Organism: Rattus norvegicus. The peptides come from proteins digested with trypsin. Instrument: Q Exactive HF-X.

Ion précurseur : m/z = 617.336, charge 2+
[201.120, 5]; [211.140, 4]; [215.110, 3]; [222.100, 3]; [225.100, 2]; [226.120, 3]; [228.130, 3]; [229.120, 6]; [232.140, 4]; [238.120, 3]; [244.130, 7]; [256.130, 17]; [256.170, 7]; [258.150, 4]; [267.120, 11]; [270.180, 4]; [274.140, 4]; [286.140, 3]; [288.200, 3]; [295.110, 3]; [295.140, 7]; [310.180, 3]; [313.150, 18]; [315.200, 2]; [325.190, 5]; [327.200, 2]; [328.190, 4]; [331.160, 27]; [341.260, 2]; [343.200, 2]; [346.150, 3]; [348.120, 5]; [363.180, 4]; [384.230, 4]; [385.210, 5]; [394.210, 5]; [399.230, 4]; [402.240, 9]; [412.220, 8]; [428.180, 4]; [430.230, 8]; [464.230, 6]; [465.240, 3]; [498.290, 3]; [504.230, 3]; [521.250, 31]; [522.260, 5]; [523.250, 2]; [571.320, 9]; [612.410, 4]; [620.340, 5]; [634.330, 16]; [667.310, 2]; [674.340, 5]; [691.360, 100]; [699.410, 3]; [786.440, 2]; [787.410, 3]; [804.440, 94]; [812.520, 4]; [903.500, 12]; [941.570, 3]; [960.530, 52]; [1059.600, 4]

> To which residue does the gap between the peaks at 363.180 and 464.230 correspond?
The spacing comes out at 101.050. That corresponds to threonine (T), residue mass 101.048.

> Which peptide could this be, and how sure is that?
SSVGVLGLGTMGR
ID confidence: very strong, 99%

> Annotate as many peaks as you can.
232.140  y2
363.180  y3
464.230  y4
521.250  y5
634.330  y6
691.360  y7
804.440  y8
903.500  y9
960.530  y10
1059.600  y11
274.140  b3
331.160  b4
430.230  b5
215.110  y2-NH3
346.150  y3-NH3
504.230  y5-NH3
786.440  y8-H2O
787.410  y8-NH3
394.210  y8-NH3^2
256.130  b3-H2O
313.150  b4-H2O
412.220  b5-H2O
226.120  internal SVG-H2O
244.130  internal SVG
270.180  internal GVL
327.200  internal GVLG
343.200  internal SVGV

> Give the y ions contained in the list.
y2, y3, y4, y5, y6, y7, y8, y9, y10 and y11.

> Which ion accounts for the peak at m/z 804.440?
That peak, m/z 804.440, is y8: the last 8 residues (LGLGTMGR), charge 1+.